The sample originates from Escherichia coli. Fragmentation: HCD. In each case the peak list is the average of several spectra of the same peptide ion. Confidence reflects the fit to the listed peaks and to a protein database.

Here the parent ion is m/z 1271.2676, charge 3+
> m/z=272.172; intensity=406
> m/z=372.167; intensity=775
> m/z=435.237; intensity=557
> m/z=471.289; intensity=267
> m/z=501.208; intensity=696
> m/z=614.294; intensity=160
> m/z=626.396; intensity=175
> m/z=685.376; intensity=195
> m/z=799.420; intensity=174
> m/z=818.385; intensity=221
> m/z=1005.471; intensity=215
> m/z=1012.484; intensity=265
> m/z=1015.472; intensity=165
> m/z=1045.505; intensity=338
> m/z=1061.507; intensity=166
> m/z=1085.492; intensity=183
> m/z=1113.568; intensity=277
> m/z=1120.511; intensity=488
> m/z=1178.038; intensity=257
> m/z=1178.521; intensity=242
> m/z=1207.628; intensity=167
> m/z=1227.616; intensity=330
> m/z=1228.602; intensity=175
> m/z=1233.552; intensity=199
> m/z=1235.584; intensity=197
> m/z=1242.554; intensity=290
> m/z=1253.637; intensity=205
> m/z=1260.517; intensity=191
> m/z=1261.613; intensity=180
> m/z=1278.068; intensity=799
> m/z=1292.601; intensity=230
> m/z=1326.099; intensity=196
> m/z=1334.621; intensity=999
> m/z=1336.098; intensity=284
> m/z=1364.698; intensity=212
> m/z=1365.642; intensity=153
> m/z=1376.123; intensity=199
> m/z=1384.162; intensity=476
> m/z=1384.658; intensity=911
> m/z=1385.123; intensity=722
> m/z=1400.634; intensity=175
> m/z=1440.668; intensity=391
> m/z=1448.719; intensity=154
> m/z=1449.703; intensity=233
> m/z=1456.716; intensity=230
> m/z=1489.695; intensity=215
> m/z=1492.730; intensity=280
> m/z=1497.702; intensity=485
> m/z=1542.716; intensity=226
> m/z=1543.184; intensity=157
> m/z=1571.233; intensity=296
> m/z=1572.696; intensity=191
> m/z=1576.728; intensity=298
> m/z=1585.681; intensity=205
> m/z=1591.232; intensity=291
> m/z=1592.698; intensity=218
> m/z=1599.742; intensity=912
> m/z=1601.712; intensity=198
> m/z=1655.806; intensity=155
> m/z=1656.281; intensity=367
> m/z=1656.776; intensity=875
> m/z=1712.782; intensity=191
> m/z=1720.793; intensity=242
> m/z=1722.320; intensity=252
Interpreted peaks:
| m/z | ion |
|---|---|
| 272.172 | y2 +PR |
| 435.237 | y3 +Y |
| 685.376 | y5 +HI |
| 799.420 | y6 +N |
| 1113.568 | y9 +NSI |
| 1227.616 | y10 +N |
| 1364.698 | y11 +H |
| 1492.730 | y12 +Q |
| 1120.511 | y20^2 |
| 1178.038 | y21^2 +D |
| 1242.554 | y22^2 +E |
| 1278.068 | y23^2 +A |
| 1334.621 | y24^2 +I |
| 1384.162 | y25^2 +V |
| 1440.668 | y26^2 +L |
| 1497.702 | y27^2 +N |
| 1571.233 | y28^2 +F |
| 1599.742 | y29^2 +G |
| 1656.281 | y30^2 +L |
| 1720.793 | y31^2 +E |
| 372.167 | b3 +NAW |
| 501.208 | b4 +E |
| 614.294 | b5 +L |
| 818.385 | b7 +GF |
| 1045.505 | b9 +NL |
| 1233.552 | y22-H2O^2 |
| 1326.099 | y24-NH3^2 |
| 1591.232 | y29-NH3^2 |
| 1178.521 | y21^2 13C |
| 1228.602 | y10 13C |
| 1384.658 | y25^2 13C |
| 1656.776 | y30^2 13C |
Possible sequences:
1) NAWELGFNLVIAEDAC(cam)SAASAEQHNNSINHIYPR | confident
PTMs: carbamidomethylation on C16 | Calculated mass: 3810.7809 Da | Share of listed intensity explained: 66% | Bond coverage: 20 of 33 | Protein match: Isochorismatase family protein YecD (yecD, P0ADI7) | Organism: Escherichia coli | Stretches of unproven order: N1-W3, A15-E22, N26-I28, H30-I31, P33-R34